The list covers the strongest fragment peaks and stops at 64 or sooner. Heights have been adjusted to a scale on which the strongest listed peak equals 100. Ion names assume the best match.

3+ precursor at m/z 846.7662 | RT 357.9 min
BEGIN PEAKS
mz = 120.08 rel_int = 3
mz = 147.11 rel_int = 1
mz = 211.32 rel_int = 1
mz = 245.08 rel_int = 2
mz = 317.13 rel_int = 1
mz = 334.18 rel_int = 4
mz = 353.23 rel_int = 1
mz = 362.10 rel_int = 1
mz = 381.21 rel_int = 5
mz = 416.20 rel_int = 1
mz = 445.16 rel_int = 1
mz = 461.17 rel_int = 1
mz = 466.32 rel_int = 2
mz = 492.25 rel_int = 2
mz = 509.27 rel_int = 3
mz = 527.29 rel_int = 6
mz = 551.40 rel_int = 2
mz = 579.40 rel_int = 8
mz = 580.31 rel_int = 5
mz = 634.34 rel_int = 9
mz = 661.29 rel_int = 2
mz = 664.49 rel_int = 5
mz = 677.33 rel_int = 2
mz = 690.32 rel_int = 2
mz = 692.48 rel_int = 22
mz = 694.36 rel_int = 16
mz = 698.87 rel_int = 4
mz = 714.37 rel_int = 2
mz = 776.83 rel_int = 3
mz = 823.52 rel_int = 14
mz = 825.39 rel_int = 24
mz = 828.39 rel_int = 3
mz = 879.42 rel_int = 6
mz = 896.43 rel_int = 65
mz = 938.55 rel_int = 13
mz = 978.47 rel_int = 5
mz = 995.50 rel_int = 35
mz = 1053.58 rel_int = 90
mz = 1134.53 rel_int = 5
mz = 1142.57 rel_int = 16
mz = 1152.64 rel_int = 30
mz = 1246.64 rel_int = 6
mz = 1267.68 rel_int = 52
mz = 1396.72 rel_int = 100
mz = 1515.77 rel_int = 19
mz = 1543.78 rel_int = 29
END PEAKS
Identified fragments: 147.11 = y1 +K, 381.21 = y3 +SF, 509.27 = y4 +Q, 580.31 = y5 +A, 694.36 = y6 +N, 825.39 = y7 +M, 896.43 = y8 +A, 995.50 = y9 +V, 1142.57 = y10 +F, 353.23 = b3 +RPV, 466.32 = b4 +L, 579.40 = b5 +L, 692.48 = b6 +L, 823.52 = b7 +M, 938.55 = b8 +D, 1053.58 = b9 +D, 527.29 = b9^2, 1152.64 = b10 +V, 1267.68 = b11 +D, 634.34 = b11^2, 1396.72 = b12 +E, 698.87 = b12^2, 1543.78 = b13 +F, 492.25 = y4-NH3, 677.33 = y6-NH3, 978.47 = y9-NH3, 551.40 = a5, 664.49 = a6, 245.08 = internal DE, 317.13 = internal AMN, 362.10 = internal MDD, 416.20 = internal VAMN, 445.16 = internal DDVD, 461.17 = internal MDDV, 120.08 = immonium F
Proposed sequence: RPVLLLMDDVDEFVAMNAQSFK (high)
Modifications: none; Theoretical neutral mass: 2537.2658 Da; Mass error: +4.3 ppm; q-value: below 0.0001; From protein: Heat shock protein 90, putative (BN1205_014980, A0A0F7UMP6); Protein positions: 611-632; Observed mass: 2537.277 Da; Residues whose order the peaks leave open: R1-V3, S20-F21

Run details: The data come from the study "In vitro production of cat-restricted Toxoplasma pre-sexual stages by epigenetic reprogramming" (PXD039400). Species in the dataset: Homo sapiens and Toxoplasma gondii RH. Peptides were produced with trypsin as the protease. Mass spectrometer used: Q Exactive HF.